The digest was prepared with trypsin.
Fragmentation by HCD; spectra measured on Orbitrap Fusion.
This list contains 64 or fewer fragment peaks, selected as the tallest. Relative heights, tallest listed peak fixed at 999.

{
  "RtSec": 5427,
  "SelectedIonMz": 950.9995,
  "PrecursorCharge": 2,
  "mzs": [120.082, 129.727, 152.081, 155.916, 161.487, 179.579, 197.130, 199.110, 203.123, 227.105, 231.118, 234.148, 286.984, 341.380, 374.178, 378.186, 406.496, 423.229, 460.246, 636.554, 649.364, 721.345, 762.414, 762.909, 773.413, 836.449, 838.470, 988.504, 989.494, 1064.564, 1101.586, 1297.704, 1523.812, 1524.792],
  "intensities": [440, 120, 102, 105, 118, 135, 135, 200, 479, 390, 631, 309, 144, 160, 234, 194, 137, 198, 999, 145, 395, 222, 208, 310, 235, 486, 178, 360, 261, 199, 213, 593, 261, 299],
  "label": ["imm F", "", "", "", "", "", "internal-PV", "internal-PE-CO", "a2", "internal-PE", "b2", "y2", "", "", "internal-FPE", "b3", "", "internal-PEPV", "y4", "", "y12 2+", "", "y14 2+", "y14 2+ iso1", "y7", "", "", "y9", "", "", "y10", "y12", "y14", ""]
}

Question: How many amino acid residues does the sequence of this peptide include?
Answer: It contains 17 residues.

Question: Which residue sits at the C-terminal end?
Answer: K, lysine.

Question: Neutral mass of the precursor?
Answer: It comes to 1899.984 Da, via (m/z − 1.00728) × 2.

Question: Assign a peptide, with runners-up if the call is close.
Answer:
* MVFPEPVISQALEPESK | 99%

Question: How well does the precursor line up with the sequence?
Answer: Theoretical m/z = 950.9899, thus error = +10.1 ppm.